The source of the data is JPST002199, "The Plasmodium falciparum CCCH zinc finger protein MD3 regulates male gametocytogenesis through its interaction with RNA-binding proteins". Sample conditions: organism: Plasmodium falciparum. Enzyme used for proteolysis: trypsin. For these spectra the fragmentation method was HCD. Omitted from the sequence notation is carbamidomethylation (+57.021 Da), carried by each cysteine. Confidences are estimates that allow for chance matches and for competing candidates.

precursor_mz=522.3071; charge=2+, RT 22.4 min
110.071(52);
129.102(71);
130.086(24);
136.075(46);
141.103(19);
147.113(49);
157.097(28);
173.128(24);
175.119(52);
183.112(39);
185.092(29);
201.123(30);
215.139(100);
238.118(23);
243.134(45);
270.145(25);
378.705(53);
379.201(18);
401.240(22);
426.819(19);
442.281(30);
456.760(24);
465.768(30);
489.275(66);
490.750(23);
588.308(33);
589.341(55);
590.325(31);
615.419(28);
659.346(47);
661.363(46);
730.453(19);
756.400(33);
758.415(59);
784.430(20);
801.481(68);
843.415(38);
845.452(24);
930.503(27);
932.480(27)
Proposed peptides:
#1 LEADKLNIK: 99%
Elemental formula: C46H82N12O15 | Theoretical neutral mass: 1042.6023 Da | Explained intensity: 35% | Bonds covered: 6 of 8 | Observed mass: 1042.600 Da | Residues the ladder does not order: K5-N7
Peak annotations:
* 129.102 = y1-18
* 130.086 = y1-17
* 147.113 = y1
* 215.139 = a2
* 243.134 = b2
* 270.145 = b5-18^2+
* 401.240 = y7^2+
* 456.760 = y8-18^2+
* 465.768 = y8^2+
* 615.419 = y5
* 730.453 = y6
* 784.430 = b7
* 801.481 = y7
Probably co-isolated: LSSPATLNSR (2+, m/z 523.28): y1 175.119, b2 201.123, y4 489.275, y5 590.325, y6 661.363, y7 758.415, y8 845.452, y9 932.480